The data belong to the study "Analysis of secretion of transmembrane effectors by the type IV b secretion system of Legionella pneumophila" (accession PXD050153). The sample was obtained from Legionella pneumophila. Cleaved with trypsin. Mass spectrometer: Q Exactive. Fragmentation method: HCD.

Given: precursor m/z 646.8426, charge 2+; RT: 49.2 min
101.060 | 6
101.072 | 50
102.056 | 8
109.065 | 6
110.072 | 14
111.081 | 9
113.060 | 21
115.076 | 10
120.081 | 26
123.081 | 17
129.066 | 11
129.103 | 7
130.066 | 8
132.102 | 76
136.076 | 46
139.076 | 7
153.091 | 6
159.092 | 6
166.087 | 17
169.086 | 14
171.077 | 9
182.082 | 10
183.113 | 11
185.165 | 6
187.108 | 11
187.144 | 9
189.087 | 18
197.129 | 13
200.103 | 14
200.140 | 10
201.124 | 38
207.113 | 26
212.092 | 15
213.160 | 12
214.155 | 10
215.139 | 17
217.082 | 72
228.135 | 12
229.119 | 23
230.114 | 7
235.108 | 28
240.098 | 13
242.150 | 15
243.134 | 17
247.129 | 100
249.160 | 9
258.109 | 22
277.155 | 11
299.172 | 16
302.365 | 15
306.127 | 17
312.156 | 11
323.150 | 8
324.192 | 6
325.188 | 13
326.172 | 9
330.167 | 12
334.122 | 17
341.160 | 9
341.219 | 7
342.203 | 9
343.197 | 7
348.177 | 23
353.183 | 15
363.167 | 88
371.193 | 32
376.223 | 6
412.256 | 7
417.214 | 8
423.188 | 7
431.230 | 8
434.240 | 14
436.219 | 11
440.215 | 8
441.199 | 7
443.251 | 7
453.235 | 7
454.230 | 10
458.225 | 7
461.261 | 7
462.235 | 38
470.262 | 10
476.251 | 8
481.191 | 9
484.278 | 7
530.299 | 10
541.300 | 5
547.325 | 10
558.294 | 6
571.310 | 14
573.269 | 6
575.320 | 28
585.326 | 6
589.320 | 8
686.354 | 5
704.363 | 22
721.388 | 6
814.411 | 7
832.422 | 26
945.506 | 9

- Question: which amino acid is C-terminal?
  L/I, that is, leucine or isoleucine.

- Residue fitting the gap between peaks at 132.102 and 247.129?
  The match is aspartate (D): gap 115.027, residue mass 115.027.

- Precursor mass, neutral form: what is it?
  The value is 1291.671 Da, the product of (m/z − 1.00728) and 2.

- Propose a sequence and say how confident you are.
  YAQVLEQLTDL - very high

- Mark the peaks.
  - 132.102: y1+
- 247.129: y2+
- 348.177: y3+
- 461.261: y4+
- 589.320: y5+
- 235.108: b2+
- 363.167: b3+
- 462.235: b4+
- 575.320: b5+
- 704.363: b6+
- 832.422: b7+
- 945.506: b8+
- 229.119: y2-H2O+
- 330.167: y3-H2O+
- 443.251: y4-H2O+
- 571.310: y5-H2O+
- 558.294: b5-NH3+
- 686.354: b6-H2O+
- 814.411: b7-H2O+
- 207.113: a2+
- 434.240: a4+
- 547.325: a5+
- 299.172: internal-AQV
- 324.192: internal-VLE-H2O
- 325.188: internal-QLT-H2O
- 341.219: internal-QVL
- 342.203: internal-VLE
- 343.197: internal-QLT
- 353.183: internal-LEQ-H2O
- 371.193: internal-LEQ
- 412.256: internal-AQVL
- 458.225: internal-QLTD
- 470.262: internal-QVLE
- 484.278: internal-LEQL
- 101.072: immonium Q
- 102.056: immonium E
- 136.076: immonium Y

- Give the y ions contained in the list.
  y1, y2, y3, y4 and y5.

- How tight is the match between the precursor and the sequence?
  The calculated m/z equals 646.8403; accordingly, the error equals +3.6 ppm.

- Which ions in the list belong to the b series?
  b2, b3, b4, b5, b6, b7 and b8.

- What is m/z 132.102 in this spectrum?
  Peak m/z 132.102 -> y1+: the last residue (L), charge 1+.